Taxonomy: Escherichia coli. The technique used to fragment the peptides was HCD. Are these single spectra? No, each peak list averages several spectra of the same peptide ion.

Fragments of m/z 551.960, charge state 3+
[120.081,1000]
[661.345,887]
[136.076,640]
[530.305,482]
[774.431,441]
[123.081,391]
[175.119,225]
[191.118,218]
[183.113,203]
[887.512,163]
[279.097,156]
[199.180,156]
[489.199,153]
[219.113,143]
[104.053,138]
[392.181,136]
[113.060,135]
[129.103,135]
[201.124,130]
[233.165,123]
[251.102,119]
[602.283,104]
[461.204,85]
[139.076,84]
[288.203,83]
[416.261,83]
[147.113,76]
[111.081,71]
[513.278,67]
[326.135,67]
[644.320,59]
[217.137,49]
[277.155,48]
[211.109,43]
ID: EVDYLFLIMNQLR
Confidence: firm
Chemical formula: C76H120N18O21S
Calculated mass: 1652.8596 Da
Intensity explained: 74%
Bond coverage: 7 of 12
Species: Escherichia coli
Marked peaks: 104.053 imm M, 120.081 imm F, 136.076 imm Y, 175.119 y1, 201.124 a2, 211.109 b2-H2O, 251.102 int(DY-CO), 277.155 int(YL), 279.097 int(DY), 288.203 y2, 326.135 b3-H2O, 392.181 int(DYL), 416.261 y3, 489.199 b4-H2O, 513.278 y4-NH3, 530.305 y4, 602.283 b5-H2O, 644.320 y5-NH3, 661.345 y5, 774.431 y6, 887.512 y7